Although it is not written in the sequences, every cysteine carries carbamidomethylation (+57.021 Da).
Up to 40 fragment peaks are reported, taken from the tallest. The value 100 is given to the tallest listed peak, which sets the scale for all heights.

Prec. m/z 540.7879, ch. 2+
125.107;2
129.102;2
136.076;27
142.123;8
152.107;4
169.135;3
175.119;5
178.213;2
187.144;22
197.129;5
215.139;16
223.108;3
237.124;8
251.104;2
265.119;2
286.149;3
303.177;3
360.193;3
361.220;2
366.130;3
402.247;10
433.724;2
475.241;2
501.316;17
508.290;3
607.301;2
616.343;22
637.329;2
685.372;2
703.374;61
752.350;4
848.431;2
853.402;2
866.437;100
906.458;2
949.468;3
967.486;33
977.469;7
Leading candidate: LTYSDVVQR (near certain)
Mods: none; Molecular formula: C47H77N13O16; Calculated mass: 1079.5611 Da; Cleavages seen: 8 of 8; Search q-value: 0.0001; Order taken from the database: none
Peak identities: 136.076: Imm-Y, 175.119: y1+, 187.144: a2+, 197.129: b2-H2O+, 215.139: b2+, 223.108: int. YS-CO, 237.124: int. TY-CO, 251.104: int. YS, 265.119: int. TY, 286.149: y2-NH3+, 303.177: y2+, 360.193: b3-H2O+, 366.130: int. YSD, 402.247: y3+, 433.724: y7++, 475.241: y8-H2O++, 501.316: y4+, 616.343: y5+, 703.374: y6+, 848.431: y7-H2O+, 866.437: y7+, 906.458: b8+, 949.468: y8-H2O+, 967.486: y8+

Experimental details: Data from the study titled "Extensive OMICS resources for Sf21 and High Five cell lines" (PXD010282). The study's record names Spodoptera frugiperda and Trichoplusia ni. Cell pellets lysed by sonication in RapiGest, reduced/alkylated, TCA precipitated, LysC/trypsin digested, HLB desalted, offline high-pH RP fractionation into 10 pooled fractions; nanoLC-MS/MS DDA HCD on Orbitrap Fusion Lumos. The sample: strain: High Five; material: cells; extract: tryptic peptides, high pH reversed-phase prefractionated; method: MaxQuant Andromeda peak list, HCD FTMS. The proteins had been digested by trypsin. Peaks come from MaxQuant's processed lists, in which most multiply charged fragments are given as 1+.